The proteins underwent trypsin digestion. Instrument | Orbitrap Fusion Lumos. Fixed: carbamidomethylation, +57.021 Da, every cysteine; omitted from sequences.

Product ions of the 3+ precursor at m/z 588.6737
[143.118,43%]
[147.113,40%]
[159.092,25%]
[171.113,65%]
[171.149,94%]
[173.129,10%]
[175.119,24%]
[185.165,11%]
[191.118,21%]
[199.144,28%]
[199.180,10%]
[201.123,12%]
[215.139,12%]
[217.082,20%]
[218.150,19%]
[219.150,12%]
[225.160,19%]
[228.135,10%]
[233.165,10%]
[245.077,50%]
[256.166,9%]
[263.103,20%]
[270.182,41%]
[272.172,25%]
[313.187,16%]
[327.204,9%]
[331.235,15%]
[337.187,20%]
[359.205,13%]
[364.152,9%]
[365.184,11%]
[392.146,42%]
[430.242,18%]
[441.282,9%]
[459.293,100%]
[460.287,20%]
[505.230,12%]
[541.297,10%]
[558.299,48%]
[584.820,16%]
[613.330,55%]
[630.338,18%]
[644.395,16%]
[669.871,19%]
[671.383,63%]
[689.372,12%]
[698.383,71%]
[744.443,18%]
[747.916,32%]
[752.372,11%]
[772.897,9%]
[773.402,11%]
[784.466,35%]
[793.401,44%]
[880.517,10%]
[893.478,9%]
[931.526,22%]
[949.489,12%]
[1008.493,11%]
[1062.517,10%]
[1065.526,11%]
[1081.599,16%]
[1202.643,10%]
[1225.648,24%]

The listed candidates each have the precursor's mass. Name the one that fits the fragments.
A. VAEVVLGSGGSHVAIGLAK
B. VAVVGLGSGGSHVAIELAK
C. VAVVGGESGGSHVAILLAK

B, that is, VAVVGLGSGGSHVAIELAK. Ion matches (b and y): 4 for A, 14 for B and 8 for C.

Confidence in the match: high, 99%
Peaks accounted for: a2 = 143.118, y1 = 147.113, b2 = 171.113, y2-NH3 = 201.123, y2 = 218.150, int GLG = 228.135, int VVG = 256.166, b3 = 270.182, int AVVG = 327.204, y3 = 331.235, y12^2 = 584.820, y13^2 = 613.330, y6 = 644.395, y14^2 = 669.871, y15-H2O^2 = 689.372, y15^2 = 698.383, y16^2 = 747.916, y8 = 880.517, y11 = 1081.599, y13 = 1225.648
Probable second peptide in the scan: DEFLIQASPR/2 at m/z 588.31, with y1 = 175.119, b2 = 245.077, y2 = 272.172, y3 = 359.205, b3 = 392.146, y4 = 430.242, b4 = 505.230, y5 = 558.299, y6 = 671.383, y7 = 784.466